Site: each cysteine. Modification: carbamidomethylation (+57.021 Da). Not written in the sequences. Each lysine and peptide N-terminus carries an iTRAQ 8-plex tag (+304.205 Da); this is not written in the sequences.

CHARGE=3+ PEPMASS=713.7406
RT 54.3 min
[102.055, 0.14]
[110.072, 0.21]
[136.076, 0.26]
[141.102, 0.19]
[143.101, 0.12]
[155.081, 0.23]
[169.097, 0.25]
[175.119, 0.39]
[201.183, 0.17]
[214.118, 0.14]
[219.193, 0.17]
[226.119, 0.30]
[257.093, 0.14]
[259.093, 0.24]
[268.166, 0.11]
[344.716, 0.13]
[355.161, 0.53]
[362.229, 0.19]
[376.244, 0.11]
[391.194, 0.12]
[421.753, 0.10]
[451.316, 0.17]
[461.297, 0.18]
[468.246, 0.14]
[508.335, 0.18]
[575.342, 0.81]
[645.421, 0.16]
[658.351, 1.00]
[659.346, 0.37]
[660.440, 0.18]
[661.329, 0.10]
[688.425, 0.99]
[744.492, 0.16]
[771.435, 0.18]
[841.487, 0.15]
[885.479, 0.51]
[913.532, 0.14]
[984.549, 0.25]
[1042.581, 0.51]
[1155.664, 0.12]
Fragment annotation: 175.119 (y1 +R) | 391.194 (y3 +SE) | 658.351 (y6 +PAV) | 771.435 (y7 +L) | 885.479 (y8 +N) | 984.549 (y9 +V) | 362.229 (b1 +G) | 461.297 (b2 +V) | 575.342 (b3 +N) | 688.425 (b4 +L) | 913.532 (b7 +PGA) | 1042.581 (b8 +E) | 1155.664 (b9 +L) | 141.102 (PA-CO internal) | 155.081 (PG internal) | 169.097 (PA internal) | 214.118 (VN internal) | 226.119 (PGA internal) | 268.166 (LPG internal) | 355.161 (PGAE internal) | 468.246 (PGAEL internal) | 102.055 (Imm-E)
Likeliest peptide: GVNLPGAELVNLPAVSER - 99%
Chemical formula: C87[13C]7H159N26[15N]O29
Theoretical neutral mass: 2138.2002 Da
Intensity explained: 70%
Backbone bonds with an ion: 12 of 17
Precursor neutral mass: 2138.200 Da
Order not shown by the fragments: P5-A7, P13-V15, S16-E17

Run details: Digestion: trypsin. The experiment used Q Exactive as its mass spectrometer.